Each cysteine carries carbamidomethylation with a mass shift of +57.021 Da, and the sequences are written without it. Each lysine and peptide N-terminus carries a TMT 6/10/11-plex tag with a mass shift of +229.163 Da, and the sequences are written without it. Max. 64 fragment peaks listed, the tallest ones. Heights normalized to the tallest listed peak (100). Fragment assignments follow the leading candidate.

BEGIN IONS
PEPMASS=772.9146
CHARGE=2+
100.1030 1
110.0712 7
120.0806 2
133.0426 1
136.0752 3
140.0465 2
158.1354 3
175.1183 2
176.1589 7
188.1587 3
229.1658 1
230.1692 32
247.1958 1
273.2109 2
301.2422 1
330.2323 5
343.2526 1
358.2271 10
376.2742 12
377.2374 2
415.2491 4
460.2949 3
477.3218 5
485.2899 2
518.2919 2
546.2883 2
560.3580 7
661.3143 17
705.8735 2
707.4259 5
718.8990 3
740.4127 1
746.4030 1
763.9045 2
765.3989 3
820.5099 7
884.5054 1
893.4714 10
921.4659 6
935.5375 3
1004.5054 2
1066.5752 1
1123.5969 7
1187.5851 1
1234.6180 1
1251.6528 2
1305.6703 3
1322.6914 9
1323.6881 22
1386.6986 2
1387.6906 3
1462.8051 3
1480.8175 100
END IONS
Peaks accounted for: 376.2742 (y1) | 477.3218 (y2) | 884.5054 (y5) | 1187.5851 (y8) | 358.2271 (b1) | 415.2491 (b2) | 546.2883 (b3) | 661.3143 (b4) | 921.4659 (b6) | 460.2949 (y2-NH3) | 560.3580 (y3-CH4SO) | 707.4259 (y4-CH4SO) | 820.5099 (y5-CH4SO) | 935.5375 (y6-CH4SO) | 1066.5752 (y7-CH4SO) | 1123.5969 (y8-CH4SO) | 1004.5054 (b7-CH4SO) | 330.2323 (a1) | 518.2919 (a3) | 893.4714 (a6) | 763.9045 (parent-H2O²⁺) | 120.0806 (F immonium) | 230.1692 (tag ion)
Candidates: {"QGMDLFM[Oxidation]TK": "almost certain"}
Chemical formula: C62[13C]8H115N13[15N]2O19S2
Theoretical neutral mass: 1543.8144 Da
Matched intensity: 43%
From protein: Uncharacterized protein (NEMVEDRAFT_v1g118966, A7SHV1)
Location: 259-267
Species: Nematostella vectensis
Order not fixed by the main ion series: L5-F6

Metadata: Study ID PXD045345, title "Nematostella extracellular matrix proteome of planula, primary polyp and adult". Material from Nematostella vectensis was analysed. Sample conditions: material: decellularized mesoglea (extracellular matrix). Proteins were digested with trypsin. Instrument: Q Exactive.